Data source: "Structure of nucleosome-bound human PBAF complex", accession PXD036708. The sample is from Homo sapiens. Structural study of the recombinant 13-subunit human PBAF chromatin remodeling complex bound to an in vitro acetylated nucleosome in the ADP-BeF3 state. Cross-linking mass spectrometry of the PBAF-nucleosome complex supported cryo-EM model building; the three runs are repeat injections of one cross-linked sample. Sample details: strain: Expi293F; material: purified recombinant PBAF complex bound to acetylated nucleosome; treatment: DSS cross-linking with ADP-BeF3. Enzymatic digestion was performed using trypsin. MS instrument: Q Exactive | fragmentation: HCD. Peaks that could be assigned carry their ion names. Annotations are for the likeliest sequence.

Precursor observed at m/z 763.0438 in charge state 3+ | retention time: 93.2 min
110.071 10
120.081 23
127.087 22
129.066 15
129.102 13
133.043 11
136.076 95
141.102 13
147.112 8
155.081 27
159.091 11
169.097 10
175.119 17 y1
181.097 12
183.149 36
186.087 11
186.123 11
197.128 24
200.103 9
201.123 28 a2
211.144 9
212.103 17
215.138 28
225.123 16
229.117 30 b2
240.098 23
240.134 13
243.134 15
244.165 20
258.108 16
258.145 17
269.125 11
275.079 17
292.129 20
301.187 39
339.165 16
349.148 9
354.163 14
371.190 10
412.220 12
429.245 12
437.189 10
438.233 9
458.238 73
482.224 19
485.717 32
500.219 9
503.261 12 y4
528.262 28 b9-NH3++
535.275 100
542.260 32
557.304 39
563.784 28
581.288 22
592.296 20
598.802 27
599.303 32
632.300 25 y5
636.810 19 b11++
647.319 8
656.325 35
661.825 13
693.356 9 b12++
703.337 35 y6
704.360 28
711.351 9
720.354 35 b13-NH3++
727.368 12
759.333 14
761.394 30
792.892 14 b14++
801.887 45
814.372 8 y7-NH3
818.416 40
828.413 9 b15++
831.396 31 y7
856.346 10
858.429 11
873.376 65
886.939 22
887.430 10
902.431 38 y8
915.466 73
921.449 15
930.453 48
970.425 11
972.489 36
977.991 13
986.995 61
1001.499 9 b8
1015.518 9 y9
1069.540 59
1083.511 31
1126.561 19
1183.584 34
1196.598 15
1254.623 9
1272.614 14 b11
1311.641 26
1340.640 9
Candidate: VEVDMEK[Carbamidomethyl]IAAEIAQAEEQAR - very weak; VEVDM[Carbamidomethyl]EKIAAEIAQAEEQAR - very weak; VEVD[Carbamidomethyl]MEKIAAEIAQAEEQAR - very weak
Precursor neutral mass: 2286.110 Da